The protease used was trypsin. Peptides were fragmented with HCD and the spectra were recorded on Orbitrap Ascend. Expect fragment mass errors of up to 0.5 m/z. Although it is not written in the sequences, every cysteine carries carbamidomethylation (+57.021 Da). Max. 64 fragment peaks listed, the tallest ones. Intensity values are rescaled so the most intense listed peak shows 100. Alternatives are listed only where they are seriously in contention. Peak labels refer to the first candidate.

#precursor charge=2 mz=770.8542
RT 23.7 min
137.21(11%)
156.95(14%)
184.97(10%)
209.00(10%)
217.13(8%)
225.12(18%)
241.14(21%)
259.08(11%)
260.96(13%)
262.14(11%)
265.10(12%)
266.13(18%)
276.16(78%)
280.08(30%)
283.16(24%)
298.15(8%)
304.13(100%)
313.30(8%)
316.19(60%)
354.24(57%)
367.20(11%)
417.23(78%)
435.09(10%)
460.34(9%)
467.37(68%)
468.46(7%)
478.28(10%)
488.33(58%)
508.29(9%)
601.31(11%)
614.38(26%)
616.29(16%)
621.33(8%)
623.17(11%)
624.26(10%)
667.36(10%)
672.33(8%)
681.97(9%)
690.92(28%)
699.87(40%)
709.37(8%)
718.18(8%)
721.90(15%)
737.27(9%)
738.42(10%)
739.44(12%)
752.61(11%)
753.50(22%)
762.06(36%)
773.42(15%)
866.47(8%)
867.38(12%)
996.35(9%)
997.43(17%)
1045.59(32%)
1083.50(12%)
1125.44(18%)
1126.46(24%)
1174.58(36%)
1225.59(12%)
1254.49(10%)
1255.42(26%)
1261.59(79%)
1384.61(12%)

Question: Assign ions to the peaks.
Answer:
m/z 280.08: b3
m/z 298.15: y2-18
m/z 316.19: y2
m/z 367.20: b4
m/z 478.28: b5-18
m/z 601.31: y5
m/z 667.36: b7
m/z 672.33: y6
m/z 699.87: y13(2+)
m/z 762.06: precursor-18(2+)
m/z 773.42: y7
m/z 997.43: b11
m/z 1045.59: y10
m/z 1174.58: y11
m/z 1225.59: b13
m/z 1261.59: y12

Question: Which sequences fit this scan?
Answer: {"AAHSEGNTTAGLDMR(+10)": "confident"}

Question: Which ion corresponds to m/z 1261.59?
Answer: That's y12 at m/z 1261.59, in other words the last 12 residues (SEGNTTAGLDMR), charge 1+.